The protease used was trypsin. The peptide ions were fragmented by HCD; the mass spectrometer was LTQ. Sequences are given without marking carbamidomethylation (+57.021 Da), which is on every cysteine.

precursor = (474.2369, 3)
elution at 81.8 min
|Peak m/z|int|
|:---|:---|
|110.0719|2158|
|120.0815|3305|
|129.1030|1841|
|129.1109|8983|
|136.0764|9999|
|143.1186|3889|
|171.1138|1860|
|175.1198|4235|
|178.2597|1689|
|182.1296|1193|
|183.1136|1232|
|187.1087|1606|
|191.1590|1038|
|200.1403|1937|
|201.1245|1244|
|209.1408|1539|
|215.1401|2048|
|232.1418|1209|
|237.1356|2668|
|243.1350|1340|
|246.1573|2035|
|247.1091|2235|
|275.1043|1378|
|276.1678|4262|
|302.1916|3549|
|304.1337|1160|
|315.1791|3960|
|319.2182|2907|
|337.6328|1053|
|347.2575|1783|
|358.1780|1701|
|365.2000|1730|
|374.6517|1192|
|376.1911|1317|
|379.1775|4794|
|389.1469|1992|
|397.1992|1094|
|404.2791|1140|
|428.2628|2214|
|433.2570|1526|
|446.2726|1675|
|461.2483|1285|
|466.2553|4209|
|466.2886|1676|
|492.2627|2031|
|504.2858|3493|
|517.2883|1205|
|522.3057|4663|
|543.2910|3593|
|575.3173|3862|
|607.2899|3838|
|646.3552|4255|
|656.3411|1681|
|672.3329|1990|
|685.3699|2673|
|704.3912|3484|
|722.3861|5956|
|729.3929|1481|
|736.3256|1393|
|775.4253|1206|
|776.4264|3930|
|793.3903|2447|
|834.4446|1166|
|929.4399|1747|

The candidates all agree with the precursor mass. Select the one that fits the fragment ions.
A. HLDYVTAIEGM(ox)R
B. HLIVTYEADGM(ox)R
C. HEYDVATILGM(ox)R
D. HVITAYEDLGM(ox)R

HVITAYEDLGM(ox)R, option D. How many b and y ions does each candidate match? 4 for A, 2 for B, 4 for C and 9 for D.

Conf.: near certain, 99%
Assigned peaks: Imm-H 110.0719 | Imm-Y 136.0764 | y1 175.1198 | a2 209.1408 | b2 237.1356 | y3-CH4SO 315.1791 | y3 379.1775 | y4-CH4SO 428.2628 | b4-H2O 433.2570 | y4 492.2627 | b5 522.3057 | y5-CH4SO 543.2910 | y5 607.2899 | y6-CH4SO 672.3329 | b6 685.3699 | y6 736.3256 | b8 929.4399